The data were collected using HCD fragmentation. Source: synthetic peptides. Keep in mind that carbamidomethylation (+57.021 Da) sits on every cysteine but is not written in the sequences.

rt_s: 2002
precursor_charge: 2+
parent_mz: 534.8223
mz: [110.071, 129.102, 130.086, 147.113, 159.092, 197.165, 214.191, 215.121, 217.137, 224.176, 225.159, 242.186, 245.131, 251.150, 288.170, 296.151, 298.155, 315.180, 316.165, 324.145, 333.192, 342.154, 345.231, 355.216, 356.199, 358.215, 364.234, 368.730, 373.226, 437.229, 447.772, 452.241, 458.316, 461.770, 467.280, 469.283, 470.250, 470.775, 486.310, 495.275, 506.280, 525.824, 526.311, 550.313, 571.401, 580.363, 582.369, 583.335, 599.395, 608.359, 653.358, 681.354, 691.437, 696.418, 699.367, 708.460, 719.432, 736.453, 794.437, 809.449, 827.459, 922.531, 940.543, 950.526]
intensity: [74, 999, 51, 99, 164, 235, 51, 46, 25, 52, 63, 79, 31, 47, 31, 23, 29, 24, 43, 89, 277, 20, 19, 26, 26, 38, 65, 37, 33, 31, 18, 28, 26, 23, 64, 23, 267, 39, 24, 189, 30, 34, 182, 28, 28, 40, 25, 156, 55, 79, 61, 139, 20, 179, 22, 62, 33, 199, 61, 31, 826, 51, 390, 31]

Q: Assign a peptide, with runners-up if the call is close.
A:
1. KIMLLHWK | secure

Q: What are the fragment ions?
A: 110.071 is Imm-H | 129.102 is y1-H2O | 130.086 is y1-NH3 | 147.113 is y1 | 159.092 is Imm-W | 214.191 is a2 | 217.137 is int IM-CO | 224.176 is b2-H2O | 225.159 is b2-NH3 | 242.186 is b2 | 245.131 is int IM | 251.150 is int LH | 296.151 is int HW-CO | 315.180 is y2-H2O | 316.165 is y2-NH3 | 324.145 is int HW | 333.192 is y2 | 345.231 is a3 | 355.216 is b3-H2O | 356.199 is b3-NH3 | 358.215 is int IML | 364.234 is int LLH | 368.730 is b6 2+ | 373.226 is b3 | 437.229 is int LHW | 452.241 is y3-H2O | 458.316 is a4 | 461.770 is b7 2+ | 469.283 is b4-NH3 | 470.250 is y3 | 470.775 is y7 2+ | 486.310 is b4 | 495.275 is int MLLH | 526.311 is prec-NH3 2+ | 550.313 is int LLHW | 571.401 is a5 | 582.369 is b5-NH3 | 583.335 is y4 | 599.395 is b5 | 696.418 is y5 | 708.460 is a6 | 719.432 is b6-NH3 | 736.453 is b6 | 827.459 is y6 | 922.531 is b7 | 940.543 is y7